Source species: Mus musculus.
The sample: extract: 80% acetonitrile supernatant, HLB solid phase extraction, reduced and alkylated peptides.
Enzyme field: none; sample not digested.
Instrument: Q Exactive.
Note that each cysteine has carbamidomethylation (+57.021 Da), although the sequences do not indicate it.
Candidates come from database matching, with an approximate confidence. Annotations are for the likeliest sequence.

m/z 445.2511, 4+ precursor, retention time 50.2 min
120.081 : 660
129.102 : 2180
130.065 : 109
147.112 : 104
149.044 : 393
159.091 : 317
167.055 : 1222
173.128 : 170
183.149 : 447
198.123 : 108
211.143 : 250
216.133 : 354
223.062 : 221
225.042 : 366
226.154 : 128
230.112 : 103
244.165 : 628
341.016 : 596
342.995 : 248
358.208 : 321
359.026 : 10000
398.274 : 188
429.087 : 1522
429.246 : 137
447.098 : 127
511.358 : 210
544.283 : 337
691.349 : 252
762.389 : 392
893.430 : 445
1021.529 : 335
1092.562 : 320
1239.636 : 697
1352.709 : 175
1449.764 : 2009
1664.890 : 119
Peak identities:
* 147.112 = y1
* 244.165 = y2
* 358.208 = y3
* 544.283 = y4
* 691.349 = y5
* 762.389 = y6
* 893.430 = y7
* 1021.529 = y8
* 1092.562 = y9
* 1239.636 = y10
* 1352.709 = y11
* 1449.764 = y12
* 1664.890 = y14
* 129.102 = y1-H2O
* 226.154 = y2-H2O
* 173.128 = a2
* 429.246 = PIFA internal
* 120.081 = immonium F
* 159.091 = immonium W
Best hit: LSKPIFAKMAFWNPK
How sure: very strong, 99%
Modifications: none | Theoretical neutral mass: 1776.9749 Da | Error: +0.2 ppm | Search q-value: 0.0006 | Protein match: Glutathione S-transferase Mu 2 (Gstm2, P15626) | Taxon: Mus musculus